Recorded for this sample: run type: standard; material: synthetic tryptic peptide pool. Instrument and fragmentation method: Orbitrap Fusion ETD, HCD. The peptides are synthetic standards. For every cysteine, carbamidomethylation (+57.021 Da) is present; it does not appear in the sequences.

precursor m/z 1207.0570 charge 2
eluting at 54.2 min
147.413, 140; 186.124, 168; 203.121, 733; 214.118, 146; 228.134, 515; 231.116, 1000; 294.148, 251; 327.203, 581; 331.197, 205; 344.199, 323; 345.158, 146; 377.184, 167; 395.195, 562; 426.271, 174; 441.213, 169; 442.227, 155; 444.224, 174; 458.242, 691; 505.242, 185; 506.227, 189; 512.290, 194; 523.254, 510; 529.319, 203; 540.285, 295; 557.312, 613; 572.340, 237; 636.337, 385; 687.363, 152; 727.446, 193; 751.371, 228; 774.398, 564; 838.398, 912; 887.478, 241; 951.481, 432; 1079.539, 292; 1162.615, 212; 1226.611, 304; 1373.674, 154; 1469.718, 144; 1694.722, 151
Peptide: MVLNVYCCFFQISDIQTM[+15.9949]K
Confidence in the match: 99%
Alternative assignments: none in contention
Mods: oxidation on M18
Molecular formula: C106H165N25O31S4
Calculated mass: 2412.0986 Da
Error: +0.3 ppm
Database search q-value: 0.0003
Observed mass: 2412.099 Da
Order not fixed by the main ion series: M1-V2, Y6-C8, M18-K19
Annotation:
186.124 int(NV-CO)
203.121 a2+
214.118 int(NV)
228.134 int(LN)
231.116 b2+
294.148 y2+
327.203 int(VLN)
331.197 y3-CH4SO+
344.199 b3+
377.184 y3-H2O+
395.195 y3+
426.271 int(VLNV)
441.213 b4-NH3+
458.242 b4+
505.242 y4-H2O+
506.227 y4-NH3+
523.254 y4+
529.319 a5+
557.312 b5+
572.340 y5-CH4SO+
636.337 y5+
687.363 y6-CH4SO+
751.371 y6+
774.398 y7-CH4SO+
838.398 y7+
887.478 y8-CH4SO+
951.481 y8+
1079.539 y9+
1162.615 y10-CH4SO+
1226.611 y10+
1373.674 y11+
1469.718 y12-CH4SO+